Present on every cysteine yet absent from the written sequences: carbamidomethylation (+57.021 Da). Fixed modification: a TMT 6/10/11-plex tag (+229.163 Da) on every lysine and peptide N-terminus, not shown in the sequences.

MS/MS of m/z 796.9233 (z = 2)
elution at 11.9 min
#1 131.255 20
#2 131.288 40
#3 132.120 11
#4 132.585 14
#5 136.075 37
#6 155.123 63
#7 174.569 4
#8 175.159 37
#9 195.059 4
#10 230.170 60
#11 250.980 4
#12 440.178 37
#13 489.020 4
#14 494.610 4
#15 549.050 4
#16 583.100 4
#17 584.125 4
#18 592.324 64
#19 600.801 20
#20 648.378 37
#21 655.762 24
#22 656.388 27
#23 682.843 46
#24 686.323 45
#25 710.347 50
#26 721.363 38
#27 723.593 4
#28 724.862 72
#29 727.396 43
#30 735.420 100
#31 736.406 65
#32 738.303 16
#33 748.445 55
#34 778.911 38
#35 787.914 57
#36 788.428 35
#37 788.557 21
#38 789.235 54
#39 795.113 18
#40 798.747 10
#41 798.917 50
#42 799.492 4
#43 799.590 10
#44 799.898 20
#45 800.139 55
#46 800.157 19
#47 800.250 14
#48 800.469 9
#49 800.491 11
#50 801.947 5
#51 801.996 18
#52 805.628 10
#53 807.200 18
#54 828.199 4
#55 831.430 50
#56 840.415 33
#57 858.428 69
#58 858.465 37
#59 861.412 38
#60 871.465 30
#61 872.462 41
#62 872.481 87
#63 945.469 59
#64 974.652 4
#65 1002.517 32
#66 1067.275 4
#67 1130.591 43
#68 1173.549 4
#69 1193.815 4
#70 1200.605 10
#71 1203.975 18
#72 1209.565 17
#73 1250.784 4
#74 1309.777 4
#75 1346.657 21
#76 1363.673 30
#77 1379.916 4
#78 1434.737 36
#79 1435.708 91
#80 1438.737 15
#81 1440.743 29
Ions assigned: 735.420: y5, 872.481: y6, 858.428: b5, 592.324: b3, 230.170: intact tag, 945.469: b6, 787.914: precursor-H2O 2+, 721.363: b4, 136.075: imm(Y), 648.378: y4, 840.415: b5-H2O, 600.801: y9 2+, 1200.605: y9
Leading candidate: YAQEHSNASK
Confidence: 95%
Alternative assignments: none
PTMs: only the fixed ones; Elemental formula: C63[13C]8H111N17[15N]2O22; Error: -2.5 ppm; Intensity explained: 28%; Bonds covered: 5 of 9; Protein: Component of cytosolic 80S ribosome and 60S large subunit (HaLaN_04499, A0A699YJE5); Position in protein: 25-34; Order not shown by the fragments: A2-Q3, N7-K10

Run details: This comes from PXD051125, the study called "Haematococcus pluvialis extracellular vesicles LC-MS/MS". Digested with trypsin.